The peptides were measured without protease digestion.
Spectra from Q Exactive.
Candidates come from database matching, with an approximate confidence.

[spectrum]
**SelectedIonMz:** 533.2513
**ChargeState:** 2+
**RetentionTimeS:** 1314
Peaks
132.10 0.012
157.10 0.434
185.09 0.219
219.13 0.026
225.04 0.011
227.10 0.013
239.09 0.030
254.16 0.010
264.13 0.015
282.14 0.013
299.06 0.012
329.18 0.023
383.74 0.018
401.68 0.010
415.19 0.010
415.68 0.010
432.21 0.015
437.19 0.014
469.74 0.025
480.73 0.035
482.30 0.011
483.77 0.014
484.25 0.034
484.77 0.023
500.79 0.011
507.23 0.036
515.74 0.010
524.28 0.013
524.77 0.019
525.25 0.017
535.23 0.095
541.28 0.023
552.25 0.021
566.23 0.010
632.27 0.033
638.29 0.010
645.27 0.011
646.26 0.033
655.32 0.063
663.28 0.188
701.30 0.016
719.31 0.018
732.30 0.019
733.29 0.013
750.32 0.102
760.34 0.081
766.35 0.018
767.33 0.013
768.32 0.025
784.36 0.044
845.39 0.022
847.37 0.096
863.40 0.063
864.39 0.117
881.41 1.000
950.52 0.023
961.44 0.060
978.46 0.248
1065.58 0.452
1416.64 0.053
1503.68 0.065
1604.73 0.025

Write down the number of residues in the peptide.
10 residues in total.

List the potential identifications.
#1 SPPENGHQSL (prob. 0.99)

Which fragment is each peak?
132.10 -> y1 +L, 219.13 -> y2 +S, 484.25 -> y4 +HQ, 541.28 -> y5 +G, 655.32 -> y6 +N, 784.36 -> y7 +E, 881.41 -> y8 +P, 978.46 -> y9 +P, 185.09 -> b2 +SP, 282.14 -> b3 +P, 719.31 -> b7, 847.37 -> b8 +Q, 329.18 -> y3-H2O, 638.29 -> y6-NH3, 766.35 -> y7-H2O, 767.33 -> y7-NH3, 863.40 -> y8-H2O, 864.39 -> y8-NH3, 432.21 -> y8-H2O++, 961.44 -> y9-NH3, 480.73 -> y9-H2O++, 264.13 -> b3-H2O, 701.30 -> b7-H2O, 415.19 -> b8-H2O++, 415.68 -> b8-NH3++, 157.10 -> a2, 227.10 -> internal PE, 437.19 -> internal NGHQ, 535.23 -> internal PENGH, 663.28 -> internal PENGHQ

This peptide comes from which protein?
Exportin-T (XPOT, O43592), residues 577 to 586.